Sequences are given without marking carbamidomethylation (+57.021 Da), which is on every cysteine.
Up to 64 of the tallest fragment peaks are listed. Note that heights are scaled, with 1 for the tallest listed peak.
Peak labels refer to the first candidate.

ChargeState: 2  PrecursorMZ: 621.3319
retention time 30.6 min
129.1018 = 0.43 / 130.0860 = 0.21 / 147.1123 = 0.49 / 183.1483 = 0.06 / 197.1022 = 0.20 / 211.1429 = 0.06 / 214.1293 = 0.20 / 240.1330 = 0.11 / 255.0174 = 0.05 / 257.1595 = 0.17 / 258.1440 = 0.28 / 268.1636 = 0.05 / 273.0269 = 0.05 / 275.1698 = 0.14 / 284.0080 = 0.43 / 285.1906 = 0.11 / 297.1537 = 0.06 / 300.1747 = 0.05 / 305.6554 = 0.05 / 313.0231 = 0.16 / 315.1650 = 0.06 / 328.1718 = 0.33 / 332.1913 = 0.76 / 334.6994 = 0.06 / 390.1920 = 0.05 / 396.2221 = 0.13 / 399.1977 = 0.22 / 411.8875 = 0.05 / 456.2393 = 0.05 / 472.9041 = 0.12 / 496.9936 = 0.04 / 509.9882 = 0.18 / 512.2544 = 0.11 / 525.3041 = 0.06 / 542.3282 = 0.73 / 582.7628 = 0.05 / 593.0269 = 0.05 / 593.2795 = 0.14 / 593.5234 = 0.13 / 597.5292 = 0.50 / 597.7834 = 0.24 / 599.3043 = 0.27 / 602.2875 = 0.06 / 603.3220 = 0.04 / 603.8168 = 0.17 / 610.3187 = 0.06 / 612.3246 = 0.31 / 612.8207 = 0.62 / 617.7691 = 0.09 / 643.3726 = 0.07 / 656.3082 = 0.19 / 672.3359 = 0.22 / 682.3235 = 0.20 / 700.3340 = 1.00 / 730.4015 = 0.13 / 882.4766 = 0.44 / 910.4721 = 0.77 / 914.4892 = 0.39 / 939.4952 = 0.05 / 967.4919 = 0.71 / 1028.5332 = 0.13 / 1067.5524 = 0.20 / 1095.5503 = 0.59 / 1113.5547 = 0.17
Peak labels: 147.1123 y1+, 275.1698 y2+, 332.1913 y3+, 542.3282 y5+, 643.3726 y6+, 730.4015 y7+, 914.4892 y9+, 1028.5332 y10+, 214.1293 b2+, 328.1718 b3+, 512.2544 b5+, 700.3340 b7+, 399.1977 b8++, 910.4721 b9+, 967.4919 b10+, 1095.5503 b11+, 129.1018 y1-H2O+, 130.0860 y1-NH3+, 257.1595 y2-H2O+, 258.1440 y2-NH3+, 315.1650 y3-NH3+, 525.3041 y5-NH3+, 197.1022 b2-NH3+, 682.3235 b7-H2O+, 390.1920 b8-H2O++, 300.1747 a3+, 672.3359 a7+, 882.4766 a9+, 939.4952 a10+, 1067.5524 a11+, 612.3246 prec-H2O++, 612.8207 prec-NH3++, 183.1483 int PL-CO, 211.1429 int PL, 268.1636 int PLG, 396.2221 int PLGQ
Leading candidate: GRNPSSTPLGQK
P(correct): 99%
Modified residues: none
Formula: C51H88N18O18
Intensity explained: 74%
Protein: Transmembrane protein 108 (TMEM108, Q6UXF1)
Residues: 199-210
Observed mass: 1240.649 Da
Order taken from the database: G1-R2, P4-S5

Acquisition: Source organism: Homo sapiens. Proteins were cut into peptides with trypsin. Fragmentation technique: HCD.